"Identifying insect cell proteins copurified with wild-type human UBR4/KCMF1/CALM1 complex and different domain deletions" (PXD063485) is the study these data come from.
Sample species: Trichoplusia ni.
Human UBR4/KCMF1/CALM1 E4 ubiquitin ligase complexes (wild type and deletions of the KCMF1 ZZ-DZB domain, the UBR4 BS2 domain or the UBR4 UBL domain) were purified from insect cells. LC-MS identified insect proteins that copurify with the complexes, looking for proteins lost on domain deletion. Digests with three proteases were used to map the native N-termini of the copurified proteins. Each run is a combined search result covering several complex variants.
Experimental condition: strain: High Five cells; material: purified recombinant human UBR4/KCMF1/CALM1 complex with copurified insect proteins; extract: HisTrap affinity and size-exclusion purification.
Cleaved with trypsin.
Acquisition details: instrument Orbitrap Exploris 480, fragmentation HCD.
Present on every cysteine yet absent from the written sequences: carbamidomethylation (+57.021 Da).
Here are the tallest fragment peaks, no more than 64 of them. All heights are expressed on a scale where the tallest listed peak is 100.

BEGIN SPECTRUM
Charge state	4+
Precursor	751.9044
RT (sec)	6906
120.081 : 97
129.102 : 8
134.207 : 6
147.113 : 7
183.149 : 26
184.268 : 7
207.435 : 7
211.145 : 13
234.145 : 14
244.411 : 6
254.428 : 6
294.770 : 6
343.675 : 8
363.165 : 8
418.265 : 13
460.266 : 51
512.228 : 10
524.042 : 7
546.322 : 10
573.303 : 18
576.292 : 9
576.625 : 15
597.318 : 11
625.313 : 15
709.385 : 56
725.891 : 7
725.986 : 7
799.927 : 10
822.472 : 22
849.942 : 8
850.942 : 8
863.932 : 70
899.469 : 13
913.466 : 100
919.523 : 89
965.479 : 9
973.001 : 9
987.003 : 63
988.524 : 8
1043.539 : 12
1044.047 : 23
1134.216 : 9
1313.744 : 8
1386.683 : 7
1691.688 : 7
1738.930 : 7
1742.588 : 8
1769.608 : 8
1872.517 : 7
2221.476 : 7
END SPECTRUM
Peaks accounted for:
147.11,y1 +K
234.15,y2 +S
418.27,y4 +AI
546.32,y5 +Q
709.39,y6 +Y
822.47,y7 +I
919.52,y8 +P
460.27,y8²⁺
512.23,b4
625.31,b5 +L
965.48,b8 +KPD
863.93,b14²⁺
576.29,b14³⁺
913.47,b15²⁺ +V
987.00,b16²⁺ +F
1043.54,b17²⁺ +L
129.10,y1-H2O
597.32,a5
183.15,int(LP-CO)
211.15,int(LP)
363.17,int(YQA)
573.30,int(PIYQA)
120.08,imm(F)
576.63,b14³⁺ 13C
1044.05,b17²⁺ 13C
Candidate sequences: {"CTLHLKPDERISFEVFLPIYQAISK": "99%"}
Chemical formula: C139H218N34O38S | Calculated monoisotopic mass: 3003.5892 Da | Precursor mass error: -0.2 ppm | Intensity explained: 80% | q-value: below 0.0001 | Taxon: Trichoplusia ni | Precursor neutral mass: 3003.588 Da